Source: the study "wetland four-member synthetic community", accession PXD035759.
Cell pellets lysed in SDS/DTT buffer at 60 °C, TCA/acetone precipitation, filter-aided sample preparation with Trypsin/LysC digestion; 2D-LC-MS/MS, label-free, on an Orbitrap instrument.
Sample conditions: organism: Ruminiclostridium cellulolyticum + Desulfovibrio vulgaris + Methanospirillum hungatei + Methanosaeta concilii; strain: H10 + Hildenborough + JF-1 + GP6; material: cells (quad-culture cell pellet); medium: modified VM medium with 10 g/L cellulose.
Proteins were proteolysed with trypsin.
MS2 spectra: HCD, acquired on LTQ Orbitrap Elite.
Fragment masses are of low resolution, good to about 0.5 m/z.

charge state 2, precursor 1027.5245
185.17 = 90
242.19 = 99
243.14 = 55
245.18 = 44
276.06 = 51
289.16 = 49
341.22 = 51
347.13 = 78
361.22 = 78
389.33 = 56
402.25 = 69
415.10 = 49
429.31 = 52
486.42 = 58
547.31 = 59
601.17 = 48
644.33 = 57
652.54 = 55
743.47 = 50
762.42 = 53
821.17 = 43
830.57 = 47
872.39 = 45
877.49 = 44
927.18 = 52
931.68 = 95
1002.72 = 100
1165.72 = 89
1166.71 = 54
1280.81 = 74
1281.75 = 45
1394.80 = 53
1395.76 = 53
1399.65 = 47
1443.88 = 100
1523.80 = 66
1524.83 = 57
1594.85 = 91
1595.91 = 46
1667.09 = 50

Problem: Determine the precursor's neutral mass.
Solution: 2053.034 Da; that is (m/z − 1.00728) times 2.

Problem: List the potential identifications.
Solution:
1. ALGFAAENDYATSVELLAAK: secure, 99%

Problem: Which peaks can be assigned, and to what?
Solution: 289.16 [y3], 402.25 [y4], 644.33 [y6], 743.47 [y7], 830.57 [y8], 931.68 [y9], 1002.72 [y10], 1165.72 [y11], 1280.81 [y12], 1394.80 [y13], 1523.80 [y14], 762.42 [y14(2+)], 1594.85 [y15], 185.17 [b2], 242.19 [b3], 389.33 [b4], 1166.71 [y11 M+1], 1281.75 [y12 M+1], 1395.76 [y13 M+1], 1524.83 [y14 M+1], 1595.91 [y15 M+1]

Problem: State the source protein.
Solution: SLH domain-containing protein (Ccel_3398, B8I1Q1, Ruminiclostridium cellulolyticum), residues 140 to 159.

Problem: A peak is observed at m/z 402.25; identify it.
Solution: The ion observed at m/z 402.25 is y4. It represents the last 4 residues (LAAK), charge 1+.